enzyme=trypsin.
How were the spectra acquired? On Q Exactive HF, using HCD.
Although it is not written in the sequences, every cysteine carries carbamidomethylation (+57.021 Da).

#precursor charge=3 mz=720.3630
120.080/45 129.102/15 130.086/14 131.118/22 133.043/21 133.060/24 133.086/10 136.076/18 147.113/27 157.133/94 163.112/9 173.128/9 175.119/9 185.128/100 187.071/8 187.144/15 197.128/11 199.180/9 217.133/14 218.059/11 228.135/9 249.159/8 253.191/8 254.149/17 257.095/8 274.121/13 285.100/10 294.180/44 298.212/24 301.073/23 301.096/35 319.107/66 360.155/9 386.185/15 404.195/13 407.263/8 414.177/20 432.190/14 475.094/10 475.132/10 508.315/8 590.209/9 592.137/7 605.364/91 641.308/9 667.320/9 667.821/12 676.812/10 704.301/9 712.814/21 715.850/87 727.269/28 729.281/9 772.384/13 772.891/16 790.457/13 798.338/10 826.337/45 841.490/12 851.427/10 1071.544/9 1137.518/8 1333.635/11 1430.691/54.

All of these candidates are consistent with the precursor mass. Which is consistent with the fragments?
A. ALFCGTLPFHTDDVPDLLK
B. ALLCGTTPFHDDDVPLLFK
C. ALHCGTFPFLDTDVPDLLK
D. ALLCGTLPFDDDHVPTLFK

Answer: D (ALLCGTLPFDDDHVPTLFK). Series b and y, matched ions: 3 for A, 7 for B, 3 for C and 15 for D.

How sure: secure, 99%
Peaks accounted for: 120.08 (immonium F), 129.10 (y1-H2O+), 130.09 (y1-NH3+), 133.04 (immonium C(cam)), 147.11 (y1+), 157.13 (a2+), 185.13 (b2+), 197.13 (VP internal), 218.06 (CG internal), 274.12 (LC internal), 294.18 (y2+), 298.21 (b3+), 301.10 (CGT-H2O internal), 319.11 (CGT internal), 360.16 (PFD internal), 407.26 (y3+), 432.19 (LCGT internal), 508.32 (y4+), 590.21 (PFDDD internal), 605.36 (y5+), 667.32 (y11++), 667.82 (y11++ M+1), 715.85 (y12++), 727.27 (PFDDDH internal), 772.38 (y13++), 772.89 (y13++ M+1), 841.49 (y7+), 851.43 (y15++), 1071.54 (y9+), 1333.64 (y11+), 1430.69 (y12+)